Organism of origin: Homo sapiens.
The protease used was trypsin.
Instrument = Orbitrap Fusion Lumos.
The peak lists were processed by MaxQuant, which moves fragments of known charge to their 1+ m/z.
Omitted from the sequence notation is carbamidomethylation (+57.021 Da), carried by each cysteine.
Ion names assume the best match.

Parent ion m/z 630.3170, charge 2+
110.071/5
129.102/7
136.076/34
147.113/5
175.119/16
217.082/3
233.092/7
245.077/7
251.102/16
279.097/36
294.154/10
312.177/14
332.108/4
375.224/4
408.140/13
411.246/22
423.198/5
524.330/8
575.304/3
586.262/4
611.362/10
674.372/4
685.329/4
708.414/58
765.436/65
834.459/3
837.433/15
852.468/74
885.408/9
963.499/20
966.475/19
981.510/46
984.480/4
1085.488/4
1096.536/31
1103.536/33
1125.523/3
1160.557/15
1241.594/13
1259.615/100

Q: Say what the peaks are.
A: 147.113 [y1] | 375.224 [y3] | 575.304 [y5] | 674.372 [y6] | 837.433 [y7] | 966.475 [y8] | 1103.536 [y9] | 1160.557 [y10] | 294.154 [b3] | 423.198 [b4] | 586.262 [b5] | 685.329 [b6] | 885.408 [b8] | 984.480 [b9] | 129.102 [a2] | 110.071 [immonium H] | 136.076 [immonium Y]

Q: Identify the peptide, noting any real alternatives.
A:
#1 VGHEYVAEVEK 0.99

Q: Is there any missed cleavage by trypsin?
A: No, none.

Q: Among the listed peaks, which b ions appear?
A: b3, b4, b5, b6, b8 and b9.

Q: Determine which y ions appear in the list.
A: y1, y3, y5, y6, y7, y8, y9 and y10.